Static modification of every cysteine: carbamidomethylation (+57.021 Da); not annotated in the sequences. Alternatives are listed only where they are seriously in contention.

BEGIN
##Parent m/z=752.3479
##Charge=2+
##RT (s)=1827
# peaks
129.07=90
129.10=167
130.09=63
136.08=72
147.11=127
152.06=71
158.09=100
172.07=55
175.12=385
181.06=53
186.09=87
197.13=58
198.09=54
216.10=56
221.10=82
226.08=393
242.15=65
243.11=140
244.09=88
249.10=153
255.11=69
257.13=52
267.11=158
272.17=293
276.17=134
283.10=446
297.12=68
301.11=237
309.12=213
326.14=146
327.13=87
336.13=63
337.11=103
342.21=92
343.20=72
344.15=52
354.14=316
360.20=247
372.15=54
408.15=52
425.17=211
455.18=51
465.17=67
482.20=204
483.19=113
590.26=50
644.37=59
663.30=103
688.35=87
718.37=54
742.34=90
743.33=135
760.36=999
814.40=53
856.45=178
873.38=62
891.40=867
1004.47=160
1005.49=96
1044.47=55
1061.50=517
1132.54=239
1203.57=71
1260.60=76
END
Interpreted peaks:
175.12 y(1)
360.20 y(3)
663.30 y(6)
760.36 y(7)
891.40 y(8)
1004.47 y(9)
1061.50 y(10)
1132.54 y(11)
1203.57 y(12)
1260.60 y(13)
244.09 b(2)
301.11 b(3)
372.15 b(4)
158.09 y(1)-NH3
742.34 y(7)-H2O
873.38 y(8)-H2O
1044.47 y(10)-NH3
226.08 b(2)-H2O
283.10 b(3)-H2O
354.14 b(4)-H2O
425.17 b(5)-H2O
482.20 b(6)-H2O
483.19 b(6)-NH3
216.10 a(2)
344.15 a(4)
743.33 precursor-H2O^2+
129.07 int(GA)
172.07 int(NG)
186.09 int(GQ)
242.15 int(AGI)
243.11 int(NGA)
Suggested sequence: ENGAAGIMPSSEGQR
ID confidence: very high, 99%
PTMs: none
Calculated mass: 1502.6784 Da
Precursor mass error: +1.9 ppm
Share of listed intensity explained: 68%
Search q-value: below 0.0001
Taxon: Proteus mirabilis
Observed mass: 1502.681 Da

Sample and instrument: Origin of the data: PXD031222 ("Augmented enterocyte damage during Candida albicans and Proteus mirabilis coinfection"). The study's record names Candida albicans and Proteus mirabilis HI4320. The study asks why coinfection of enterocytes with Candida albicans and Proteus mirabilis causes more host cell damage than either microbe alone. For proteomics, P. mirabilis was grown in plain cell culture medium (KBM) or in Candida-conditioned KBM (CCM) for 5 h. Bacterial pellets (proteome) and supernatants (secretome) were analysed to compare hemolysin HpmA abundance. Protease for the digest: trypsin. Instrument of acquisition: Q Exactive HF.